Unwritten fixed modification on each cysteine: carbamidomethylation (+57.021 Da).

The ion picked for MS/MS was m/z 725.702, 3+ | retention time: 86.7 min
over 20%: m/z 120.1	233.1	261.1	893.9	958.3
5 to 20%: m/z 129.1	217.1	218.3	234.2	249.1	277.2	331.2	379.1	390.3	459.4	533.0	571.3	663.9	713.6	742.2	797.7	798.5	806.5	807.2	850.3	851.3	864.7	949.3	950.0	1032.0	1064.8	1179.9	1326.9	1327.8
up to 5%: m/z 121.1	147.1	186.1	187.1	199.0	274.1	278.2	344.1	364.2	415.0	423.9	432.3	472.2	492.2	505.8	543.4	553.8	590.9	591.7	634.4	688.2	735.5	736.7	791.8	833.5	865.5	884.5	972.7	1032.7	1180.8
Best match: LFESSEGVFDAEEIYKLAK
Assignment confidence: 99%
Chemical formula: C100H151N21O33 | Monoisotopic mass: 2174.0783 Da | Share of listed intensity explained: 46% | Backbone bonds with an ion: 12 of 18 | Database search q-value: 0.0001 | Observed mass: 2174.084 Da
Fragment ions:
  120.1 immonium F
  218.3 y2+
  390.3 b3+
  459.4 b4-H2O+ or y4+
  533.0 y9++
  663.9 y11++
  713.6 y12++
  742.2 y13++
  806.5 y14++
  850.3 y15++
  864.7 y7+
  893.9 y16++
  949.3 y17-H2O++
  958.3 y17++
  1032.0 y18++
  1064.8 y9+
  1179.9 y10+
  1180.8 y10+ isotope
  1326.9 y11+
  1327.8 y11+ isotope

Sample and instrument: The sample was obtained from Methylorubrum extorquens PA1. enzyme=trypsin. MS2 spectra: HCD, acquired on Orbitrap Fusion. Expect fragment mass errors of up to 0.5 m/z.